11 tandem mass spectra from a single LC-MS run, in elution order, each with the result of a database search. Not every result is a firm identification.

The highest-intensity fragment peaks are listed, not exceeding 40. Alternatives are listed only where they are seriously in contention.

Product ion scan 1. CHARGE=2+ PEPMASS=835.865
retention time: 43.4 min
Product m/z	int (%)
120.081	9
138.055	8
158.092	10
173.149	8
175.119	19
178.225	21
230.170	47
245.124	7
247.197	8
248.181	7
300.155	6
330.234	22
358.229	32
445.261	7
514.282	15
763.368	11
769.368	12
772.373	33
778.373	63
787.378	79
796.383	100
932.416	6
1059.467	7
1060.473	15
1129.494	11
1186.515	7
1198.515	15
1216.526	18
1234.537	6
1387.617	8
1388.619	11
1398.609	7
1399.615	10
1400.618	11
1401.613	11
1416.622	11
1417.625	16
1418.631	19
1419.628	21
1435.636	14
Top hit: (tmt)-QSS(ph)GASSSSFSSSR
Confidence in the match: medium
Interpreted peaks:
120.08 → imm. F
158.09 → y1-NH3
175.12 → y1
230.17 → cleaved tag
245.12 → y2-NH3
330.23 → a1
358.23 → b1
445.26 → b2
514.28 → b3-H3PO4
1059.47 → y11
1398.61 → b13-H3PO4
1399.62 → b13-H3PO4 iso1
1400.62 → b13-H3PO4 iso2
1401.61 → b13-H3PO4 iso3

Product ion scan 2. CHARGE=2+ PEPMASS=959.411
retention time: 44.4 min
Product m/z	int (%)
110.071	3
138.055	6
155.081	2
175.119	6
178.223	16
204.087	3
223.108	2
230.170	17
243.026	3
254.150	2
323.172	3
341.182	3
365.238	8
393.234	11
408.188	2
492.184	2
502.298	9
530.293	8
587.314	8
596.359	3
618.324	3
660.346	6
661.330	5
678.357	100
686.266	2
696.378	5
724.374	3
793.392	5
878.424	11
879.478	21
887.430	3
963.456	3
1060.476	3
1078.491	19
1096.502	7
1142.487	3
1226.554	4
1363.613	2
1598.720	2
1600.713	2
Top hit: (tmt)-YHGHS(ph)M(ox)SDPGVSYR
Confidence in the match: low
Alternatives: (tmt)-YHGHSM(ox)S(ph)DPGVSYR - low
Interpreted peaks, assuming the first:
110.07 → imm. H
155.08 → internal PG
175.12 → y1
230.17 → cleaved tag
254.15 → internal PGV
341.18 → internal PGVS
365.24 → a1
393.23 → b1
408.19 → y3-NH3
502.30 → a2
530.29 → b2
587.31 → b3
660.35 → y6-H2O
661.33 → y6-NH3
678.36 → y6
696.38 → a4
724.37 → b4
963.46 → y9-CH4SO
1142.49 → b8-H3PO4

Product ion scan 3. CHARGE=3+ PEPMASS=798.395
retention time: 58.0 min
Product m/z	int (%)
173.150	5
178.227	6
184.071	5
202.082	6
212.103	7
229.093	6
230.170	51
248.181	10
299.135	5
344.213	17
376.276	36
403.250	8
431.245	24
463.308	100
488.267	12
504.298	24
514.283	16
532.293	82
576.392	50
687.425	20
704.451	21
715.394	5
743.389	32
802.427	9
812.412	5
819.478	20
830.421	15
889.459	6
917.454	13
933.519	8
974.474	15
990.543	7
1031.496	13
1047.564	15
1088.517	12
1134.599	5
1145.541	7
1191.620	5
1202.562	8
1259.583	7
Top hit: (tmt)-NSTPNSSGGGGGGSGGNDQLSK(tmt)
Confidence in the match: high
Interpreted peaks:
184.07 → internal NS-H2O
202.08 → internal NS
212.10 → internal PN
229.09 → internal GGN
230.17 → cleaved tag
299.14 → internal PNS
344.21 → b1
376.28 → y1
403.25 → a2
431.25 → b2
463.31 → y2
504.30 → a3
514.28 → b3-H2O
532.29 → b3
576.39 → y3
687.43 → y4-NH3
704.45 → y4
715.39 → a5
743.39 → b5
802.43 → a6
812.41 → b6-H2O
819.48 → y5
830.42 → b6
889.46 → a7
917.45 → b7
933.52 → y6
974.47 → b8
990.54 → y7
1031.50 → b9
1047.56 → y8
1088.52 → b10
1134.60 → y9
1145.54 → b11
1191.62 → y10
1202.56 → b12
1259.58 → b13

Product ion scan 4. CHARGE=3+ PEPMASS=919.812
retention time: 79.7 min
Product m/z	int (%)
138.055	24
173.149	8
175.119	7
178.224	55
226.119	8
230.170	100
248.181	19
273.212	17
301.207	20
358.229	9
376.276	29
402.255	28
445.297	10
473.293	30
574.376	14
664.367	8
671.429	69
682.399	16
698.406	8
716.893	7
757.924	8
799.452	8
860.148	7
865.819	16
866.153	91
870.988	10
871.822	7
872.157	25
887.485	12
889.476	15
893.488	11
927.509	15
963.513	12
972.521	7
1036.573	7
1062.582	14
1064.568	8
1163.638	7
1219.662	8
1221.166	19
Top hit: (tmt)-ATAPQTQHVS(ph)PM(ox)RQVEPPTK(tmt)
Confidence in the match: high
Interpreted peaks:
230.17 → cleaved tag
273.21 → a1
301.21 → b1
376.28 → y1
402.26 → b2
445.30 → a3
473.29 → b3
574.38 → y3
671.43 → y4
698.41 → b5
799.45 → b6
927.51 → b7
1036.57 → a8
1064.57 → b8
1163.64 → b9

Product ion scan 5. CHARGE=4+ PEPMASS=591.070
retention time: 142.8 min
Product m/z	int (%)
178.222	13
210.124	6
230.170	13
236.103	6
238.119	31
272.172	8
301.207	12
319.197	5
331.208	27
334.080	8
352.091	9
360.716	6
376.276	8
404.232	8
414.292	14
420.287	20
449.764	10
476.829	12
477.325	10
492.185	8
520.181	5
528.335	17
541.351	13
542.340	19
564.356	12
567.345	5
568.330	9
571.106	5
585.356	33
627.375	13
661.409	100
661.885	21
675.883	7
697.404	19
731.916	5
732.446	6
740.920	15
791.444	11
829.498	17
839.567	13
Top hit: (tmt)-AINGPTSAS(ph)GDEIPK(tmt)LPR
Confidence in the match: fairly high
Interpreted peaks:
230.17 → cleaved tag
272.17 → y2
301.21 → b1
414.29 → b2
420.29 → y5++
476.83 → y6++
528.34 → b3
541.35 → y7++
567.35 → b4-H2O
568.33 → b4-NH3
585.36 → b4
627.38 → y9++
661.89 → y10-H3PO4++
697.40 → y11-H3PO4++
740.92 → y12-H3PO4++
791.44 → y13-H3PO4++
839.57 → y5

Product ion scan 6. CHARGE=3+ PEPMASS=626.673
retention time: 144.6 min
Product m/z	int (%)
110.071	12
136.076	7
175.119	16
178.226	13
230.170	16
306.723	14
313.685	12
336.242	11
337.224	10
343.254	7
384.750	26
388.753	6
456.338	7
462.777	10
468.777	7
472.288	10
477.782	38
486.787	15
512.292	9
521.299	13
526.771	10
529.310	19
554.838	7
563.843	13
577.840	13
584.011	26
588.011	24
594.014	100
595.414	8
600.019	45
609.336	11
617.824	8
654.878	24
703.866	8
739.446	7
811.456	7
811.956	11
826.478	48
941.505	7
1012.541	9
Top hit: (tmt)-LLRSS(ph)ADSLPGPISR
Confidence in the match: medium
Alternatives: (tmt)-LLRS(ph)SADSLPGPISR - very low
Interpreted peaks, assuming the first:
175.12 → y1
230.17 → cleaved tag
306.72 → b3++
313.69 → y6++
343.25 → b1
384.75 → b5-H3PO4++
456.34 → b2
472.29 → y4
477.78 → b7-H3PO4++
521.30 → b8-H3PO4++
526.77 → b7++
529.31 → y5
577.84 → b9-H3PO4++
594.01 → prec-H3PO4+++
595.41 → b3-NH3
609.34 → y6-NH3
617.82 → b9-H2O++
654.88 → b11-H3PO4++
703.87 → b11++
739.45 → y7
826.48 → y8
941.51 → y9
1012.54 → y10

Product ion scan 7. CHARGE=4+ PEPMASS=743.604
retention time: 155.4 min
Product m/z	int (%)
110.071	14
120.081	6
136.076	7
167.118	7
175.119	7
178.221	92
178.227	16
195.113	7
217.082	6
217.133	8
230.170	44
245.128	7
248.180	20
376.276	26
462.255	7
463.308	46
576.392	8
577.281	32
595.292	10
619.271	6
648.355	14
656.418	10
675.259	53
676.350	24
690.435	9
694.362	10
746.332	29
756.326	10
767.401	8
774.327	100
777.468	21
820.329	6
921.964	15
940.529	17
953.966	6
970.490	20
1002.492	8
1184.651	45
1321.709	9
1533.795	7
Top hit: (tmt)-S(ph)YDVPPPPM(ox)EPDHPFYSNISK(tmt)
Confidence in the match: high
Interpreted peaks:
110.07 → imm. H
120.08 → imm. F
136.08 → imm. Y
167.12 → internal PP-CO
195.11 → internal PP
217.13 → internal PF-CO
230.17 → cleaved tag
245.13 → internal PF
376.28 → y1
462.26 → b2-H3PO4
463.31 → y2
576.39 → y3
577.28 → b3-H3PO4
675.26 → b3
676.35 → b4-H3PO4
690.44 → y4
746.33 → a4
767.40 → y11++
774.33 → b4
777.47 → y5
921.96 → y14-CH4SO++
940.53 → y6
953.97 → y14++
970.49 → y15-CH4SO++
1002.49 → y15++
1184.65 → y8
1321.71 → y9
1533.80 → y11

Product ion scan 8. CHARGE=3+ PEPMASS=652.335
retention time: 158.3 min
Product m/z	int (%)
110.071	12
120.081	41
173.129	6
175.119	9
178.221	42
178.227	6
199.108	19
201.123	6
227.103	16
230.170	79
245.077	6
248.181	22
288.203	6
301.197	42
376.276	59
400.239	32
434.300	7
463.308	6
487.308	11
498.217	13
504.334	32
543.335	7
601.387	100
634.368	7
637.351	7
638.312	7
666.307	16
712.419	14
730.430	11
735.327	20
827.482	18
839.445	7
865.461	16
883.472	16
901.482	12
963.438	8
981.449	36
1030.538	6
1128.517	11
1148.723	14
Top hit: (tmt)-TS(ph)PASLDFPEPQK(tmt)
Confidence in the match: fairly high
Alternatives: (tmt)-T(ph)SPASLDFPEPQK(tmt) - very low
Interpreted peaks, assuming the first:
120.08 → imm. F
173.13 → internal SL-CO
199.11 → internal PE-CO
201.12 → internal SL
227.10 → internal PE
230.17 → cleaved tag
301.20 → y3++
376.28 → y1
400.24 → b2-H3PO4
487.31 → y2-NH3
498.22 → b2
504.33 → y2
601.39 → y3
638.31 → a4
666.31 → b4
712.42 → y4-H2O
730.43 → y4
735.33 → b5-H2O
827.48 → y5
883.47 → b7-H3PO4
963.44 → b7-H2O
981.45 → b7
1030.54 → b8-H3PO4
1128.52 → b8

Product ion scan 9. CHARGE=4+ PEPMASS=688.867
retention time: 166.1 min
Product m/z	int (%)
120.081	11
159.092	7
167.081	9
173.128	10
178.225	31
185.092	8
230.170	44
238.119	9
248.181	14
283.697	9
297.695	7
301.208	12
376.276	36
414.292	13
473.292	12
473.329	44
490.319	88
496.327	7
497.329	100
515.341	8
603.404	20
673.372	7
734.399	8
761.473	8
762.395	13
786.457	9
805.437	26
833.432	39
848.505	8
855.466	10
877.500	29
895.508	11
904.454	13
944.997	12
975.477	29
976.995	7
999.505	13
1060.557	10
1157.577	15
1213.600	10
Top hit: (tmt)-ALT(ph)PPADPPRYTFAPSASLNK(tmt)
Confidence in the match: high
Interpreted peaks:
120.08 → imm. F
167.08 → internal PS-H2O
185.09 → internal PS
230.17 → cleaved tag
301.21 → b1
376.28 → y1
414.29 → b2
473.29 → y2-NH3
490.32 → y2
497.33 → b3-H3PO4
603.40 → y3
761.47 → y5
762.40 → internal PPRYTF
848.51 → y6
855.47 → b14-H3PO4++
877.50 → b7-H3PO4
904.45 → b14++
975.48 → b7

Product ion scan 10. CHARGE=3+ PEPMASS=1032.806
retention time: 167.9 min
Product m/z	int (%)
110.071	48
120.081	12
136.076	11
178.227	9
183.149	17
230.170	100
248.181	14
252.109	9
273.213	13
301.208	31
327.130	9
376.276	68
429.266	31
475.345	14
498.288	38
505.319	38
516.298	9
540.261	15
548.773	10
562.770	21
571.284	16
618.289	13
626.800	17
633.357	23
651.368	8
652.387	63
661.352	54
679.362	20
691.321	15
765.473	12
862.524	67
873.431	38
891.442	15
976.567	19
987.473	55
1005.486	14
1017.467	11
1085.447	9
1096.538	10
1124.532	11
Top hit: (tmt)-AQS(ph)YPDNHQEFTDYDNPIFEK(tmt)
Confidence in the match: high
Interpreted peaks:
110.07 → imm. H
120.08 → imm. F
136.08 → imm. Y
230.17 → cleaved tag
252.11 → internal NH
273.21 → a1
301.21 → b1
327.13 → internal PDN
376.28 → y1
429.27 → b2
498.29 → b3-H3PO4
505.32 → y2
562.77 → b8-H3PO4++
626.80 → b9-H3PO4++
652.39 → y3
661.35 → b4-H3PO4
691.32 → b10-H3PO4++
765.47 → y4
862.52 → y5
873.43 → b6-H3PO4
976.57 → y6
987.47 → b7-H3PO4
1085.45 → b7
1124.53 → b8-H3PO4

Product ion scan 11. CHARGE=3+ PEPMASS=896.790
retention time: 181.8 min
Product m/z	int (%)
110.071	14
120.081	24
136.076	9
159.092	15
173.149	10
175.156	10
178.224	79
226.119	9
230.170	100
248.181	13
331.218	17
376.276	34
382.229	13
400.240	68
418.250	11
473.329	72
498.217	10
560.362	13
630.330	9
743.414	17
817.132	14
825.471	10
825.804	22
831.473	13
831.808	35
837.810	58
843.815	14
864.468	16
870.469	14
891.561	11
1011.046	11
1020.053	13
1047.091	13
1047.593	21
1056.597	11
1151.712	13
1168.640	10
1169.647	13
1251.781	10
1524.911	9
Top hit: (tmt)-TS(ph)PAGGTWSSVVS(ph)GVPRLSPK(tmt)
Confidence in the match: low
Alternatives: (tmt)-TS(ph)PAGGTWSSVVSGVPRLS(ph)PK(tmt) - very low; (tmt)-TS(ph)PAGGT(ph)WSSVVSGVPRLSPK(tmt) - very low; (tmt)-TS(ph)PAGGTWS(ph)SVVSGVPRLSPK(tmt) - very low
Interpreted peaks, assuming the first:
159.09 → imm. W
226.12 → internal PAG
230.17 → cleaved tag
331.22 → b1
376.28 → y1
400.24 → b2-H3PO4
473.33 → y2
498.22 → b2
560.36 → y3
1047.09 → y19-H3PO4++
1047.59 → y19-H3PO4++ iso1
1151.71 → y9-H3PO4

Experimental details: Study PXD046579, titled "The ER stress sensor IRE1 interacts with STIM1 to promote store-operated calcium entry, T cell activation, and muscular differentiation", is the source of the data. The material is from Mus musculus. Recorded for this sample: strain: mouse embryonic fibroblasts; material: cells; medium: 25 mM glucose medium; extract: Fe-NTA phosphopeptide enrichment; mixed genotypes: IRE1 knockout and IRE1 knockout with IRE1-HA re-expression. Protein cleavage by trypsin. The fragmentation method was HCD, and the measurements were made on Orbitrap Fusion Lumos.